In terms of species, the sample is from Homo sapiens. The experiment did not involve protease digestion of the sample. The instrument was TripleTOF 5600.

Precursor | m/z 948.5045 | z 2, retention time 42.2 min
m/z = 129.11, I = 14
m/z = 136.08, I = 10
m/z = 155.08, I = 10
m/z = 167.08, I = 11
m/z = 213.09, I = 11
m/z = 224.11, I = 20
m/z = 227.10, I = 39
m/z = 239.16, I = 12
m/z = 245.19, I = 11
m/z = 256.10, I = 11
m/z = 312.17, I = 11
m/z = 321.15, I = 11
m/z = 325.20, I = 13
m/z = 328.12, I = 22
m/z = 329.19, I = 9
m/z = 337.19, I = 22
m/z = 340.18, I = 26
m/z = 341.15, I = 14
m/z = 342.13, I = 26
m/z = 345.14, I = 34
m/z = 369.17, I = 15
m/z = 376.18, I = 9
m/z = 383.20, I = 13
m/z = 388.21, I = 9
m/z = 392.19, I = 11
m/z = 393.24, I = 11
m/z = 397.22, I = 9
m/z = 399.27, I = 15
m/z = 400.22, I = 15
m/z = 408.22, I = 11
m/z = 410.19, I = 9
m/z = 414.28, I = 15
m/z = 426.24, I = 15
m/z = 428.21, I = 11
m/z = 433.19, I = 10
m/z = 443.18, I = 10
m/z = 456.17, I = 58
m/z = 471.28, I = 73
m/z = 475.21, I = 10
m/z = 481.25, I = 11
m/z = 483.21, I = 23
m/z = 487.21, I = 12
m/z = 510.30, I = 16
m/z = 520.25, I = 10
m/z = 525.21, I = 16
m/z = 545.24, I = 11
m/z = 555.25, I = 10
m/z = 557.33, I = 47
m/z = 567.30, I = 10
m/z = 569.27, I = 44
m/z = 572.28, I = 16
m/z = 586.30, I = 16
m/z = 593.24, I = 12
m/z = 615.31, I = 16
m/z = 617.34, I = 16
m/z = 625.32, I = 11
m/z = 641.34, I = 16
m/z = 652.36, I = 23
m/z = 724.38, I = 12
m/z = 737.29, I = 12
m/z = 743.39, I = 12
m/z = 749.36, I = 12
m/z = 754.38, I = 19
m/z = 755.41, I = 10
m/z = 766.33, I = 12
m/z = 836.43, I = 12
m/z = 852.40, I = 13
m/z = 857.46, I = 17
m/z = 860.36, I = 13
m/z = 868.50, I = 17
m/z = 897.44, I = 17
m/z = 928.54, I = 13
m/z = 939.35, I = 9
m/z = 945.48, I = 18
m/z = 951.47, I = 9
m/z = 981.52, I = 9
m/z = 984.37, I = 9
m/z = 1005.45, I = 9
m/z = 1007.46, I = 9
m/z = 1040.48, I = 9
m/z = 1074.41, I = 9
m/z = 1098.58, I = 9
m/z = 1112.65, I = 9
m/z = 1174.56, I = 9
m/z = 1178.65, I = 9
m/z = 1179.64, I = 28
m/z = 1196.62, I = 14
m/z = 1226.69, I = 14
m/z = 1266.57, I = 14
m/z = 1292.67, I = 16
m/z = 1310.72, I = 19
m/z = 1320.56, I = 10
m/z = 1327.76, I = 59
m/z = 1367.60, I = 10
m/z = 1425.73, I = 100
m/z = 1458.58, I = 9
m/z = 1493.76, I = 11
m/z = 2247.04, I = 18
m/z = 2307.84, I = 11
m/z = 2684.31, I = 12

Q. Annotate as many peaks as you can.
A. y2 +LL = 245.19; y4 +PE = 471.28; y5 +D = 586.30; y8 +KTI = 928.54; y10 +IA = 1112.65; y11 +N = 1226.69; y12 +T = 1327.76; b2 +DP = 213.09; b3 +D = 328.12; b4 +Q = 456.17; b5 +I = 569.27; b8 +TNI = 897.44; b12 = 1310.72; b13 +D = 1425.73; b7-H2O = 766.33; b12-H2O = 1292.67; ITN internal = 329.19; PDQ internal = 341.15; DPE internal = 342.13; IAKT internal = 414.28

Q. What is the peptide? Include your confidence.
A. DPDQITNIAKTIDPELL
How sure: 99%

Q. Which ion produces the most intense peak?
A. m/z 1425.73, ion b13, the first 13 residues (DPDQITNIAKTID), charge 1+.

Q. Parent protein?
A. N-acetylglucosamine-6-sulfatase (GNS, P15586), residues 484 to 500.

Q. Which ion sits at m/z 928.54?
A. m/z 928.54 corresponds to y8, i.e. the last 8 residues (KTIDPELL), charge 1+.

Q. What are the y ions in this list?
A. y2, y4, y5, y8, y10, y11 and y12.